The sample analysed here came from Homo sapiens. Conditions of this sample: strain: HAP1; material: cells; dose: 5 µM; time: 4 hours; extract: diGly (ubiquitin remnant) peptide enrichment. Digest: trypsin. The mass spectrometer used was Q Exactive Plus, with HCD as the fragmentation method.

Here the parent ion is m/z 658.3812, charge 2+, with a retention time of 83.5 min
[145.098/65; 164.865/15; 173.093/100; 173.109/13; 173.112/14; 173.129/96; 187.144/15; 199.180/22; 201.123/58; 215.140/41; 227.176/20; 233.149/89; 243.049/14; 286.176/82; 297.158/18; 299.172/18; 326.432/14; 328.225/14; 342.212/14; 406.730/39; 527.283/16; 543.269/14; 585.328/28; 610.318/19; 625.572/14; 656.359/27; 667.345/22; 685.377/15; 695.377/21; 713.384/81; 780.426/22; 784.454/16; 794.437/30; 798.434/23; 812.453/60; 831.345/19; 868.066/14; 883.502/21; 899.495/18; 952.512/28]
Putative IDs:
  TALLDAAGVASLLT 99%
Molecular formula: C58H102N14O20
Error: +6.4 ppm
Cleavages seen: 8 of 13
Neutral mass: 1314.748 Da
Identified fragments:
[145.098/65 (a2); 164.865/15 (?); 173.093/100 (b2); 173.109/13 (?); 173.112/14 (?); 173.129/96 (internal SL-CO); 187.144/15 (?); 199.180/22 (internal LL-CO); 201.123/58 (internal SL); 215.140/41 (y2-H2O); 227.176/20 (internal LL); 233.149/89 (y2); 243.049/14 (?); 286.176/82 (b3); 297.158/18 (?); 299.172/18 (internal AAGV); 326.432/14 (?); 328.225/14 (y3-H2O); 342.212/14 (?); 406.730/39 (?); 527.283/16 (?); 543.269/14 (?); 585.328/28 (b6); 610.318/19 (?); 625.572/14 (?); 656.359/27 (b7); 667.345/22 (?); 685.377/15 (?); 695.377/21 (b8-H2O); 713.384/81 (b8); 780.426/22 (?); 784.454/16 (y9-H2O); 794.437/30 (b9-H2O); 798.434/23 (?); 812.453/60 (b9); 831.345/19 (?); 868.066/14 (?); 883.502/21 (b10); 899.495/18 (y10-H2O); 952.512/28 (b11-H2O)]